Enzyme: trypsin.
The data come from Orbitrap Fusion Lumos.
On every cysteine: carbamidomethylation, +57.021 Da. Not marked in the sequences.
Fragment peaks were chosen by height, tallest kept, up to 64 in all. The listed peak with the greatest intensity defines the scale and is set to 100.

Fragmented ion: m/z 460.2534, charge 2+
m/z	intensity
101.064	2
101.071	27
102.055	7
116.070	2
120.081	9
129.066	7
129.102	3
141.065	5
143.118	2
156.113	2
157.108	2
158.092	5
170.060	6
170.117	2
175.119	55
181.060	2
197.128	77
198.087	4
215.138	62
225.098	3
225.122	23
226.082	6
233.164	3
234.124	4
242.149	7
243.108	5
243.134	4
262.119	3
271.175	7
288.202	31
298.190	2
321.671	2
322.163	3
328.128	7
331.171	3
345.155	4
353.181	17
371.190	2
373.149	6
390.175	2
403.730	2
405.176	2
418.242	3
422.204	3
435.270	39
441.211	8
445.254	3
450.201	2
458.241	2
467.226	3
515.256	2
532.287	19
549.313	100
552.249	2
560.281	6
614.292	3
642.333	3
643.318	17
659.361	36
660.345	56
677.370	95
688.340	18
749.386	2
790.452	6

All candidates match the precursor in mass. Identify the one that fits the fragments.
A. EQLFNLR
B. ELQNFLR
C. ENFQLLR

B, sequence ELQNFLR.

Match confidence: 99%
Annotation: y4 at 549.313, y5 at 677.370, a2 at 215.138, y5-17 at 660.345, y1 at 175.119, y3 at 435.270, y2 at 288.202, immonium Q at 101.071, b2-18 at 225.122, y4-17 at 532.287, b3-18 at 353.181, immonium F at 120.081, int LQ at 242.149, y2-17 at 271.175, a1 at 102.055, y6 at 790.452, int QN at 243.108, y1-17 at 158.092, b2 at 243.134, int NF-28 at 234.124, b4-18 at 467.226, y3-17 at 418.242, b5-18 at 614.292, int NF at 262.119, y1-18 at 157.108, b3 at 371.190, int QNF at 390.175